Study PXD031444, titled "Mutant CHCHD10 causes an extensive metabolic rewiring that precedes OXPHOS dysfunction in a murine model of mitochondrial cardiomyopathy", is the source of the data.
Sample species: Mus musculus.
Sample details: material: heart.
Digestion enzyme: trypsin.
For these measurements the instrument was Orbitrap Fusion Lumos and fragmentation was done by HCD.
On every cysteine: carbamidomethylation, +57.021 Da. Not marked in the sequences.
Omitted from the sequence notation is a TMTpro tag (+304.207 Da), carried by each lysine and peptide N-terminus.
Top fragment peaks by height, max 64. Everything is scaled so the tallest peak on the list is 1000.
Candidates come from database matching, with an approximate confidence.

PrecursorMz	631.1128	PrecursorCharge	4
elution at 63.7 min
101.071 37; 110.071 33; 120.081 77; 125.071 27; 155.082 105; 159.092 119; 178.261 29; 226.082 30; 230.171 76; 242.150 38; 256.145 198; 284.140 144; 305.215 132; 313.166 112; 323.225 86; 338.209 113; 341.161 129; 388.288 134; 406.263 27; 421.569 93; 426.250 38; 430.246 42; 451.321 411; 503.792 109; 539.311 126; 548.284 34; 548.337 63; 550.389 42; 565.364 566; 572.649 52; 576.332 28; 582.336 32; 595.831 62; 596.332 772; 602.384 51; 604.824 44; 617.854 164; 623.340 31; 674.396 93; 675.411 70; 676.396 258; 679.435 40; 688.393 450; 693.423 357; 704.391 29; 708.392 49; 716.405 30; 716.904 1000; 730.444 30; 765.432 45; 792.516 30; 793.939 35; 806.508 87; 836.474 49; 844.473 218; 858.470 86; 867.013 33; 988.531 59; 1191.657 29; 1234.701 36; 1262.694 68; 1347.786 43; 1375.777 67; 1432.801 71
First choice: RQFAAQANAIGPWIQNK (prob. 99%)
Mods: only the fixed ones; Elemental formula: C102[13C]14H183N29[15N]4O29; Monoisotopic mass: 2520.4211 Da; Intensity explained: 74%; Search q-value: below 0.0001; Order not fixed by the main ion series: R1-Q6
Assignments: Q immonium at 101.071; F immonium at 120.081; int. GP at 155.082; W immonium at 159.092; int. IQ at 242.150; int. PW-CO at 256.145; int. PW at 284.140; cleaved tag at 305.215; int. GPW at 341.161; y1 at 451.321; b6++ at 503.792; b7++ at 539.311; y2-NH3 at 548.337; y2 at 565.364; b8++ at 596.332; b9-NH3++ at 623.340; y3-H2O at 675.411; y3-NH3 at 676.396; b10++ at 688.393; y3 at 693.423; b11-NH3++ at 708.392; b11++ at 716.904; b12++ at 765.432; y4 at 806.508; b13++ at 858.470; b8 at 1191.657; a9 at 1234.701; b9 at 1262.694; a10 at 1347.786; b10 at 1375.777; b11 at 1432.801